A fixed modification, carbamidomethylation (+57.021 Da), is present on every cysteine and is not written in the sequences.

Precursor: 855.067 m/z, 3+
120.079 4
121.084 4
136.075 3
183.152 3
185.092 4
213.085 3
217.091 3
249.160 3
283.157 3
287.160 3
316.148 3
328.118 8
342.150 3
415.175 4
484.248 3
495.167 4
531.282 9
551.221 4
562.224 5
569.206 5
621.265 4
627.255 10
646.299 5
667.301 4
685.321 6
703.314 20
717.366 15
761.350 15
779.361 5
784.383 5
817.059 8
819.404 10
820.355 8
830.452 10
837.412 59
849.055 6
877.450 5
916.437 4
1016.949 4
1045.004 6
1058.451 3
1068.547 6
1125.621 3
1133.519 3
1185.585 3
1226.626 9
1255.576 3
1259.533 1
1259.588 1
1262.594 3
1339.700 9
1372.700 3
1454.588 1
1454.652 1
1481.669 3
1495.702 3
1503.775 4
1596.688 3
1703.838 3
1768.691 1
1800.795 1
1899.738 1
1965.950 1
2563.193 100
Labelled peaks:
y4+	531.282
y5+ +D	646.299
y6+ +A	717.366
y7+ +L	830.452
y8++ +H	484.248
y9+ +T	1068.547
y11+ +SA	1226.626
y12+ +L	1339.700
y15++ +NHY	877.450
y18++ +STF	1045.004
y20+++ +DF	784.383
b2+ +DP	213.085
b3+ +D	328.118
b5+ +FS	562.224
b13+	1495.702
b14+ +T	1596.688
b18++	1016.949
a2+	185.092
precursor-H2O+++	849.055
precursor+	2563.193
int NHY	415.175
Imm-F	120.079
Imm-Y	136.075
Candidate: DPDFSTFNHYLSATHLADEINR - high, 99%
Mods: none
Bonds covered: 13 of 21
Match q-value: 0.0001
Observed mass: 2562.179 Da
Stretches of unproven order: D1-P2, T6-F7, N8-Y10, S12-A13, E19-R22

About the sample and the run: This one is from Arabidopsis thaliana. The protease here was trypsin. The instrument was TripleTOF 5600.